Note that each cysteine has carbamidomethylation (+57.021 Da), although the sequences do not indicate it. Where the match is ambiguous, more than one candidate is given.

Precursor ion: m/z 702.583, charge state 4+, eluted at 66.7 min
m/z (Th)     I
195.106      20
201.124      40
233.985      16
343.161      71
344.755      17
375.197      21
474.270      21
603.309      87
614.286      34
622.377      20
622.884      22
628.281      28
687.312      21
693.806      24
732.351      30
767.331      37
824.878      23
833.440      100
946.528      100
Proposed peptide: DITFHQFDGGHMFLLSQTEEVAER
Probability: 90%
Runners-up: none found
PTMs: none
Molecular formula: C124H183N33O40S
Calculated mass: 2806.3021 Da
Measured neutral mass: 2806.303 Da
Fragment ions: 603.309 [y5], 201.124 [a2], 767.331 [b13^2], 614.286 [b5], 732.351 [y6], 628.281 [b11^2], 693.806 [b12^2], 474.270 [y4], 375.197 [y3]

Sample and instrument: Proteomics-type runs of Bacillus samples. Experimental condition: organism: Bacillus sp. The protease here was trypsin.